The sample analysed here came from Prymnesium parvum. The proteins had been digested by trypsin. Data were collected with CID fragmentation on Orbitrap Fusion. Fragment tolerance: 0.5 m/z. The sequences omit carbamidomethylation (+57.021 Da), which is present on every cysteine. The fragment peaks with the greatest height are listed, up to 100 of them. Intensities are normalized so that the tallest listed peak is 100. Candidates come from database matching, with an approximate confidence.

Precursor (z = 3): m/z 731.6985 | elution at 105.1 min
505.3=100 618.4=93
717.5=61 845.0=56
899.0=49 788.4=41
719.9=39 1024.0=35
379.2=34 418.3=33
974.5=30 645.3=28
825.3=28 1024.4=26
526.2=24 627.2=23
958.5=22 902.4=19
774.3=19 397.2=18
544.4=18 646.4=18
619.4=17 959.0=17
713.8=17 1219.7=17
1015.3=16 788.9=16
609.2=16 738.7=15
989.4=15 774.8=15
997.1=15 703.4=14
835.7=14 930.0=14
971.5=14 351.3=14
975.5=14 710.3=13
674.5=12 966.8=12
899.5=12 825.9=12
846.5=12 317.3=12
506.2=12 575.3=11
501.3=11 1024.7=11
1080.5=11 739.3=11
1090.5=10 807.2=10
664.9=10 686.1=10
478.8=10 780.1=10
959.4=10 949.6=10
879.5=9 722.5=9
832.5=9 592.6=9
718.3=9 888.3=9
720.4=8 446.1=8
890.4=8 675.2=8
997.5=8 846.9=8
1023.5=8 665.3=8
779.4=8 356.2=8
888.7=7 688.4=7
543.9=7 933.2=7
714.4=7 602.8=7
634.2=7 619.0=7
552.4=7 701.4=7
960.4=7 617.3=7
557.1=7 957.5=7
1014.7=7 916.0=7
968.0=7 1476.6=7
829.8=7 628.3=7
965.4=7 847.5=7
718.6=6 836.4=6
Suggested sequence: EAPVFTEQSTEQEVLSTGIK [secure, 99%]
PTMs: none; Formula: C95H153N23O36; Monoisotopic mass: 2192.0849 Da; Precursor error: -5.1 ppm; Protein: ATP synthase subunit beta (AB1Y20_021215, A0AB34JI36); Protein's organism: Prymnesium parvum
Ions assigned:
y5: 505.3
y6: 618.4
y7: 717.5
b15 2+: 845.0
y16 2+: 899.0
b14 2+: 788.4
b19 2+: 1024.0
b4-H2O: 379.2
y4: 418.3
y9: 974.5
b6: 645.3
y15 2+: 825.3
b5-H2O: 526.2
b18-H2O 2+: 958.5
b8: 902.4
b7: 774.3
b4: 397.2
b11: 1219.7
b19-H2O 2+: 1015.3
b13 2+: 738.7
b9: 989.4
y14 2+: 774.8
y18 2+: 997.1
b17-H2O 2+: 930.0
b9-H2O: 971.5
y9 13C: 975.5
y13 2+: 710.3
b12 2+: 674.5
y8: 846.5
y3: 317.3
y5 13C: 506.2
b10: 1090.5
b16-H2O 2+: 879.5
y19-H2O 2+: 1023.5
b12-H2O 2+: 665.3
b14-H2O 2+: 779.4
b16 2+: 888.7
y11 2+: 602.8
y10 2+: 552.4
y13-H2O 2+: 701.4
y9-NH3: 957.5
b13: 1476.6